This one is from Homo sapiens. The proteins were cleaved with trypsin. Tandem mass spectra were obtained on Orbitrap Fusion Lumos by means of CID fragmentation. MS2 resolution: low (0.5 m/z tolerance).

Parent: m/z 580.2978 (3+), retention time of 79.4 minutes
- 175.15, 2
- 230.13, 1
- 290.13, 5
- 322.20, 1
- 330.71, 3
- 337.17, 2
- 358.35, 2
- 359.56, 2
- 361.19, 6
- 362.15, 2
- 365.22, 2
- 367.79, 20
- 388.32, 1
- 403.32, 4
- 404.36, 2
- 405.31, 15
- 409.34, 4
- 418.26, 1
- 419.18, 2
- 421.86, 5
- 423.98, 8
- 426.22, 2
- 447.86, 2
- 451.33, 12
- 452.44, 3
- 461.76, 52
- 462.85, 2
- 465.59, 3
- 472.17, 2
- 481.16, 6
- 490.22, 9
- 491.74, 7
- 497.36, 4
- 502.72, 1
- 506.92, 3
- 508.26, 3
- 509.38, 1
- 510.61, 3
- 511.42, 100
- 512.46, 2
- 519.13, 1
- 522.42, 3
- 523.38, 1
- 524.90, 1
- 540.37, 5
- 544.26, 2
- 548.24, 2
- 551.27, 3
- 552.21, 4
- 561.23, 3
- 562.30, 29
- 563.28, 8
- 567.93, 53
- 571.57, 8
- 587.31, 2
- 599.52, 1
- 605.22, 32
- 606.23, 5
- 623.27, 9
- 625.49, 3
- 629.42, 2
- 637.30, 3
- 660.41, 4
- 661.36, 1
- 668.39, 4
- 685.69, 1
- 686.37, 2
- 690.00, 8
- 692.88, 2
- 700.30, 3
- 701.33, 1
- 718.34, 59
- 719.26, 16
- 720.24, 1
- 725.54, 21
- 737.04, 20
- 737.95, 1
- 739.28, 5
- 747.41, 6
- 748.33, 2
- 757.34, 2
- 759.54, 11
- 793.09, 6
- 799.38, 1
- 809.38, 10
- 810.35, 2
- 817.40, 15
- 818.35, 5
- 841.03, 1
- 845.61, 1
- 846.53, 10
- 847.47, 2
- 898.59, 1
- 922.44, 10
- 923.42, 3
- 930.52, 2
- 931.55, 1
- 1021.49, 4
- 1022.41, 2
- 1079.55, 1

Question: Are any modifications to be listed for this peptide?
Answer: Yes. To report: a TMTpro tag on the N-terminus and methylthio (MMTS) blocking on C4.

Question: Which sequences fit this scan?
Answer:
  [TMTpro]-NLQC[Methylthio]LVIDEADR [99%]

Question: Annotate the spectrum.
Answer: y1 175.15; y2 290.13; y3 361.19; y3 iso1 362.15; b4^2 405.31; y7^2 409.34; b1 419.18; b5^2 461.76; y4 490.22; b6^2 511.42; y9^2 540.37; b7^2 567.93; y5-18 587.31; y5 605.22; y5 iso1 606.23; b8^2 625.49; b3 660.41; b3 iso1 661.36; b9^2 690.00; y6-18 700.30; y6-18 iso1 701.33; y6 718.34; y6 iso1 719.26; b10^2 725.54; b4 809.38; b4 iso1 810.35; y7 817.40; y7 iso1 818.35; b5 922.44; b5 iso1 923.42; b6 1021.49; b6 iso1 1022.41

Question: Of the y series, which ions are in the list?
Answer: y1, y2, y3, y4, y5, y6, y7 and y9.

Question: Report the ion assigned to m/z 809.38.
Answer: For m/z 809.38, the assignment is b4: the first 4 residues (NLQC), charge 1+.